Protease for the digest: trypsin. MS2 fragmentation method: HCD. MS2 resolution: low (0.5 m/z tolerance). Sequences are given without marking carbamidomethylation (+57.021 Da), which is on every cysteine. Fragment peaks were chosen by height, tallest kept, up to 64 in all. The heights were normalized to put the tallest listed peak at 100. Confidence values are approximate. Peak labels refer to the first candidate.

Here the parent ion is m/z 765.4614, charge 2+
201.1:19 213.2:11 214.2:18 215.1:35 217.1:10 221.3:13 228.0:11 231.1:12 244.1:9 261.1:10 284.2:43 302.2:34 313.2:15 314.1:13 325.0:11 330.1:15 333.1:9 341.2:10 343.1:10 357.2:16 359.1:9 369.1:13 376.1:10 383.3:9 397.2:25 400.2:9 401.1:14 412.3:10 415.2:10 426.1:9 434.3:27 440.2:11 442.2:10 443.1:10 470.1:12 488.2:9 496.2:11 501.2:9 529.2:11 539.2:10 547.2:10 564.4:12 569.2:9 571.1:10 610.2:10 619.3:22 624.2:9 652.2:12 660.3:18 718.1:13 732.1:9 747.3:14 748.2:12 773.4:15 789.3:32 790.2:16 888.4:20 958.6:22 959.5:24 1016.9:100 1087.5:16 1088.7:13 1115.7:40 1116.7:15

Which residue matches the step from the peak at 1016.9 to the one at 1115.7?
Gap of 98.8 observed, consistent with residue mass 99.1 for valine (V).

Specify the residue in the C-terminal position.
That is lysine (K).

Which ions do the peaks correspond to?
215.1	b2
284.2	b3-H2O
302.2	b3
333.1	y3
397.2	b4-H2O
415.2	b4
434.3	y4
496.2	b5-H2O
547.2	y5
660.3	y6
773.4	y7
1016.9	y9
1115.7	y10
1116.7	y10 isotope

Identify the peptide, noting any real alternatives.
TLSIVDQILITSVK, 0.99

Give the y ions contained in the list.
y3, y4, y5, y6, y7, y9 and y10.

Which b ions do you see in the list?
b2, b3 and b4.

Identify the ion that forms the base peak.
The m/z 1016.9 peak is y9, meaning the last 9 residues (DQILITSVK), charge 1+.

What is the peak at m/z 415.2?
The ion b4 gives the peak at m/z 415.2; it corresponds to the first 4 residues (TLSI), charge 1+.